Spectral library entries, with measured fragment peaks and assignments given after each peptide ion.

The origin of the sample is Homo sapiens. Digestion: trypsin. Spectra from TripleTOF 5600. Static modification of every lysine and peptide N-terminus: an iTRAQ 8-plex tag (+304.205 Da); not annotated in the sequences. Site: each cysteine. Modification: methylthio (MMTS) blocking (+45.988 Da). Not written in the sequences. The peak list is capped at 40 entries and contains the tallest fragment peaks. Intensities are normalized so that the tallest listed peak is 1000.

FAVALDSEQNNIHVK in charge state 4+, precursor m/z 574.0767
> [110.073]=184 "immonium H"
> [141.096]=249
> [143.106]=239
> [145.109]=312
> [147.110]=165
> [157.134]=175
> [158.085]=126
> [159.102]=155
> [161.112]=97
> [175.121]=184
> [183.152]=107
> [185.126]=97
> [201.184]=598
> [202.184]=146
> [203.184]=267
> [219.196]=360
> [221.194]=107
> [305.210]=243 "cleaved tag"
> [376.251]=281
> [386.737]=109
> [424.281]=107 "a1"
> [440.275]=296
> [443.764]=107
> [451.317]=903 "y1"
> [452.276]=447 "b1"
> [500.307]=117
> [523.316]=1000 "b2"
> [525.306]=166
> [548.369]=108
> [550.387]=204 "y2"
> [564.386]=98
> [566.349]=226
> [594.383]=127 "a3"
> [622.381]=469 "b3"
> [624.371]=436
> [676.367]=139
> [687.447]=192 "y3"
> [693.425]=352 "b4"
> [697.369]=193
> [737.454]=127
Assignment confidence: 99%

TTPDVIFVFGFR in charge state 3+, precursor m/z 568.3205
> [145.112]=113
> [175.119]=188 "y1"
> [185.163]=113
> [201.184]=226
> [213.091]=333
> [219.152]=333
> [247.148]=113
> [306.164]=151
> [312.161]=113
> [379.218]=339
> [388.245]=226
> [406.273]=113
> [418.300]=113
> [420.237]=200
> [463.268]=113
> [489.279]=200
> [507.297]=301 "int IFVF"
> [509.241]=113 "y4-NH3"
> [526.285]=802 "y4"
> [527.275]=228
> [531.202]=153
> [533.177]=188
> [625.338]=358 "y5"
> [675.401]=78
> [711.369]=151
> [719.389]=1000 "b4"
> [772.427]=644 "y6"
> [774.455]=226
> [790.470]=188
> [818.481]=177
> [861.503]=75
> [885.497]=151 "y7"
> [911.449]=75
> [913.502]=75
> [931.542]=226 "b6"
> [937.455]=75
> [984.555]=75 "y8"
> [1148.516]=38
> [1244.496]=38
> [1418.851]=40
Assignment confidence: 99%

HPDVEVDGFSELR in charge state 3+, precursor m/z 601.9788
> [110.073]=512 "immonium H"
> [136.079]=421
> [139.087]=137
> [141.098]=215
> [143.105]=411
> [145.107]=342
> [147.111]=214
> [153.109]=127
> [158.091]=127 "y1-NH3"
> [159.097]=176
> [161.113]=146
> [163.111]=175
> [175.121]=442 "y1"
> [185.094]=154
> [201.183]=528
> [203.182]=156
> [213.089]=822
> [219.192]=234
> [271.179]=136 "y2-NH3"
> [272.179]=164
> [288.203]=282 "y2"
> [305.210]=227 "cleaved tag"
> [312.155]=156 "int PDV"
> [327.678]=441 "b3++"
> [328.185]=127 "int VEV"
> [414.276]=485 "a1"
> [433.263]=137
> [441.197]=185 "int PDVE"
> [442.268]=1000 "b1"
> [451.314]=283
> [504.303]=137
> [579.342]=246
> [619.333]=547
> [708.368]=805 "y6"
> [732.409]=241
> [795.402]=414
> [823.382]=643 "y7"
> [922.456]=265 "y8"
> [1051.495]=328 "y9"
> [1203.729]=176
Assignment confidence: 99%

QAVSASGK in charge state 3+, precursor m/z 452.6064
> [129.103]=135
> [130.088]=141
> [130.109]=62
> [131.089]=97
> [139.090]=76
> [141.097]=189
> [143.105]=311
> [144.106]=90
> [145.107]=363
> [147.111]=214
> [149.117]=91
> [153.111]=111
> [158.086]=85
> [159.105]=79
> [161.111]=107
> [162.094]=72
> [163.107]=178
> [175.120]=65
> [187.123]=66
> [201.183]=1000
> [203.184]=331
> [205.191]=214
> [212.112]=67
> [215.121]=183
> [219.194]=583
> [221.194]=181
> [223.202]=180
> [305.207]=207
> [323.221]=95
> [374.228]=84
> [392.242]=72
> [433.270]=409 "b1"
> [476.279]=85
> [504.307]=306 "b2"
> [508.340]=125 "y2"
> [521.288]=67
> [595.370]=92 "y3"
> [603.371]=76 "b3"
> [672.395]=74 "b4-H2O"
> [753.433]=77 "y5"
Assignment confidence: 98%

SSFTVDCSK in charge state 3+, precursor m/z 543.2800
> [122.010]=219
> [141.097]=273
> [143.104]=294
> [145.106]=248
> [147.112]=181
> [149.118]=118
> [173.129]=312 "int TV-CO"
> [189.033]=140
> [201.124]=124 "int TV"
> [201.185]=703
> [203.184]=546
> [205.191]=284
> [215.105]=226
> [219.194]=375
> [221.195]=221
> [223.203]=135
> [231.119]=153
> [237.037]=201 "int CS"
> [305.213]=255 "cleaved tag"
> [316.151]=122 "int TVD"
> [318.147]=120
> [374.230]=356
> [392.245]=482 "b1"
> [418.295]=165
> [443.256]=135
> [451.315]=1000 "y1"
> [461.267]=572 "b2-H2O"
> [479.277]=581 "b2"
> [538.348]=699 "y2"
> [598.351]=264 "a3"
> [608.328]=313 "b3-H2O"
> [626.342]=566 "b3"
> [661.379]=147
> [683.364]=119
> [687.345]=512 "y3"
> [709.382]=978 "b4-H2O"
> [709.385]=124
> [727.395]=547 "b4"
> [802.372]=496 "y4"
> [941.495]=181 "b6"
Assignment confidence: 99%